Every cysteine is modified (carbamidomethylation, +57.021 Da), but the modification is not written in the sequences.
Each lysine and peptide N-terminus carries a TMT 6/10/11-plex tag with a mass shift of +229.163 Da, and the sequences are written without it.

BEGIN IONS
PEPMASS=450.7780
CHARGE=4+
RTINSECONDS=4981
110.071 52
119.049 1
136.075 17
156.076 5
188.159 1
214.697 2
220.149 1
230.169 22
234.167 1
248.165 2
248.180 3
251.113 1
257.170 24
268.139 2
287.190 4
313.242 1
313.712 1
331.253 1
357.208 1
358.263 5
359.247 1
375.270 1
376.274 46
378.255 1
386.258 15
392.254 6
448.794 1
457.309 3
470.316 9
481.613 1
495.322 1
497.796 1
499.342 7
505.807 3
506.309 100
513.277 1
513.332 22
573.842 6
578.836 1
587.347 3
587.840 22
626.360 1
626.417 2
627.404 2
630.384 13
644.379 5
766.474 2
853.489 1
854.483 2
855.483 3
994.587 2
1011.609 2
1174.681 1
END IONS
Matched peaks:
ion	m/z
imm(H)	110.071
imm(Y)	136.075
whole tag	230.169
y2++	257.170
b1	287.190
y3++	313.712
a2	358.263
y1-NH3	359.247
y1	376.274
b2	386.258
b5++	392.254
b6++	448.794
y2-H2O	495.322
b7-NH3++	497.796
b3	499.342
b7++	506.309
internal QRLD	513.277
y2	513.332
b8-H2O++	578.836
y7++	587.347
b8++	587.840
y3	626.417
b4	627.404
b9++	644.379
b5-NH3	766.474
b7-NH3	994.587
b7	1011.609
b8	1174.681
ID: GVIQRLDYLHK
Est. probability: 99%
Modified residues: only the fixed ones
Chemical formula: C77[13C]8H140N20[15N]2O20
Calculated monoisotopic mass: 1799.0823 Da
Share of listed intensity explained: 84%
Backbone bonds with an ion: 10 of 10
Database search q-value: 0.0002

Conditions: Proteolysis was carried out with trypsin.